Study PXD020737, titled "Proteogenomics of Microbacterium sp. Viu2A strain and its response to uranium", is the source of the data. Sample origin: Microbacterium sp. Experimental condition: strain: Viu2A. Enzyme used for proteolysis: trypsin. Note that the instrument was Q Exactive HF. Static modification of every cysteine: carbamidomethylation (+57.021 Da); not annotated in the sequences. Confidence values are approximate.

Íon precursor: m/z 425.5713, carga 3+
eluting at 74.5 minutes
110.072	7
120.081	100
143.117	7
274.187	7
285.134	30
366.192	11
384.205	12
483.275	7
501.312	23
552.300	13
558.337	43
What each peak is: y2 (274.187), y5 (501.312), y6 (558.337), b2 (285.134), b3 (384.205), b4 (483.275), b3-H2O (366.192), b5-H2O (552.300), imm H (110.072), imm F (120.081)
Proposed peptides:
  HFVVSFGGGIVR (near certain)
Modified residues: none | Elemental formula: C60H91N17O14 | Calculated mass: 1273.6931 Da | Error: -0.8 ppm | Bonds covered: 6 of 11 | Measured neutral mass: 1273.692 Da | Order not shown by the fragments: H1-F2, S5-F6, G8-I10, V11-R12